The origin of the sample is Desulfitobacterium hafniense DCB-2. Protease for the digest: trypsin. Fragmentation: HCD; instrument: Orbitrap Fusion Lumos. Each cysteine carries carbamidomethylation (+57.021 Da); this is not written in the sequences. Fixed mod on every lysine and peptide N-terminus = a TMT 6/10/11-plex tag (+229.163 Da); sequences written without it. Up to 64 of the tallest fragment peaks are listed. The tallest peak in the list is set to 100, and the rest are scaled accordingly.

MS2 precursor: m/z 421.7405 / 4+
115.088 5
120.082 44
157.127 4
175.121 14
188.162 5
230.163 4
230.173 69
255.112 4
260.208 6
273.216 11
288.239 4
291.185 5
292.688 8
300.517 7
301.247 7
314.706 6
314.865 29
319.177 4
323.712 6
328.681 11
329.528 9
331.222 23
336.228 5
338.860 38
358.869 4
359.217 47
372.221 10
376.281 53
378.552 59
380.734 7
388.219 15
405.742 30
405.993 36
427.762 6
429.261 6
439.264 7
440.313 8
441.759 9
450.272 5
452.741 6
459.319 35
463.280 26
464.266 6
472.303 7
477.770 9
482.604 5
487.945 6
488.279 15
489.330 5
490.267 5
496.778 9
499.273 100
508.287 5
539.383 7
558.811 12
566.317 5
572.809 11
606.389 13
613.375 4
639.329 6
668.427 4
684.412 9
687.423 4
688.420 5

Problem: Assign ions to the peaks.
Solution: 120.082 [imm. F]; 230.173 [cleaved tag]; 300.517 [b5³⁺]; 314.706 [b3²⁺]; 331.222 [a1]; 338.860 [b6³⁺]; 359.217 [b1]; 372.221 [b4²⁺]; 376.281 [y1]; 405.742 [parent-CH4SO⁴⁺]; 405.993 [parent-CH4SO⁴⁺ M+1]; 441.759 [b5-NH3²⁺]; 450.272 [b5²⁺]; 459.319 [y2-CH4SO]; 472.303 [b2]; 499.273 [b6-NH3²⁺]; 572.809 [b7-NH3²⁺]; 606.389 [y3-CH4SO]

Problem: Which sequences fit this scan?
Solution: ELRDRDFM(+15.99)K
Confidence: very high

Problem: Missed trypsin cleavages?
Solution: Yes, 2: after R3 and R5.

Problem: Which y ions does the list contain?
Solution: y1.

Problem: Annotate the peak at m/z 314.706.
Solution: That peak, m/z 314.706, is b3²⁺: the first 3 residues (ELR), charge 2+.

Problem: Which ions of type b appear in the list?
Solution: b1, b2, b3, b4, b5 and b6.